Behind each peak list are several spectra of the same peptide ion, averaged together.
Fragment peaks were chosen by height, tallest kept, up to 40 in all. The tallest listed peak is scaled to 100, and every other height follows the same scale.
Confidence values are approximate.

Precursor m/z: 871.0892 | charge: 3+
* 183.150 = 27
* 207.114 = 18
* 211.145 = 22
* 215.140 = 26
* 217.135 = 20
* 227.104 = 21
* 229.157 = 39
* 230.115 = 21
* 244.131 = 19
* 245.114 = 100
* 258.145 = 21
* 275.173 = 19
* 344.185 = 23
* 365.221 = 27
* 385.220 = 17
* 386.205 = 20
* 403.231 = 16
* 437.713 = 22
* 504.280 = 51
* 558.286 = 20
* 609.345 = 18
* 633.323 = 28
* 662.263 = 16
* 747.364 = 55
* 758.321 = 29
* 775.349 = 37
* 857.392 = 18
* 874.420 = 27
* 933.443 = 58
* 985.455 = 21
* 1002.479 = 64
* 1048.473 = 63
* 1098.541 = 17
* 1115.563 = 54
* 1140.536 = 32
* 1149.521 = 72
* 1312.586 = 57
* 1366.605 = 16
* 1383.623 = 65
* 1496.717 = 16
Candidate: MGMDLNLVQLIAYTDWNETQQK (0.99)
Modifications: none; Formula: C114H179N29O37S2; Bond coverage: 15 of 21; Order not fixed by the main ion series: M1-N6, Q21-K22
Ion assignments: 230.115 (internal TQ) | 244.131 (y4-17^2) | 258.145 (y2-17) | 275.173 (y2) | 385.220 (y3-18) | 386.205 (y3-17) | 403.231 (y3) | 504.280 (y4) | 633.323 (y5) | 662.263 (b6) | 747.364 (y6) | 758.321 (b7-17) | 775.349 (b7) | 857.392 (b8-17) | 874.420 (b8) | 933.443 (y7) | 985.455 (b9-17) | 1002.479 (b9) | 1048.473 (y8) | 1098.541 (b10-17) | 1115.563 (b10) | 1149.521 (y9) | 1312.586 (y10) | 1366.605 (y11-17) | 1383.623 (y11) | 1496.717 (y12)

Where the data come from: The sample comes from Escherichia coli. Note that fragmentation was by HCD.